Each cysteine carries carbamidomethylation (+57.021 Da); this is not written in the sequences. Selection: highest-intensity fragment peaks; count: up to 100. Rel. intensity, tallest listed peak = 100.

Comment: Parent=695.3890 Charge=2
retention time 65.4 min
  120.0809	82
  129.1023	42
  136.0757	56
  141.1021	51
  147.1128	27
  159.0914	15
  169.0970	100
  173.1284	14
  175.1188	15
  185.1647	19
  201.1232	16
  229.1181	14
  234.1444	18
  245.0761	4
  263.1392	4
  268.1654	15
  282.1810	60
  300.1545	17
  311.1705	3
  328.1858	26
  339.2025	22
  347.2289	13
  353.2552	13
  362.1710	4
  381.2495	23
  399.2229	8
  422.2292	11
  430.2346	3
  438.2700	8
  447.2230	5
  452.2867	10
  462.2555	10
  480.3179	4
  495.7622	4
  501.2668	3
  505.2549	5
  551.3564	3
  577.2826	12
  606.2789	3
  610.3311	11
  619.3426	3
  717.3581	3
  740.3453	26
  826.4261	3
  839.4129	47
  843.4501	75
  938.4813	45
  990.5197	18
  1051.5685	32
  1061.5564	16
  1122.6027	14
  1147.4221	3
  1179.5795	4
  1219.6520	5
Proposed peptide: GLPALVVYDDLSK
Est. probability: 0.99
Competing matches: -
PTMs: none; Molecular formula: C64H104N14O20; Calculated monoisotopic mass: 1388.7551 Da; Error: +6.0 ppm; Matched intensity: 46%; Backbone bonds with an ion: 11 of 12; Neutral mass: 1388.763 Da; Order not shown by the fragments: G1-L2
Annotation:
  147.1128 y(1)
  234.1444 y(2)
  347.2289 y(3)
  462.2555 y(4)
  577.2826 y(5)
  740.3453 y(6)
  839.4129 y(7)
  938.4813 y(8)
  1051.5685 y(9)
  1122.6027 y(10)
  1219.6520 y(11)
  610.3311 y(11)^2
  268.1654 b(3)
  339.2025 b(4)
  452.2867 b(5)
  551.3564 b(6)
  129.1023 y(1)-H2O
  282.1810 internal-LPA
  381.2495 internal-PALV
  480.3179 internal-PALVV
  136.0757 imm Y
Probably co-isolated: VDIAFPQLGLCR (2+), giving y(1) 175.1188, b(3) 328.1858, b(4) 399.2229, y(4) 505.2549, y(7) 843.4501, y(8) 990.5197, y(9) 1061.5564

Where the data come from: Proteins were proteolysed with trypsin. Instrument = Q Exactive HF.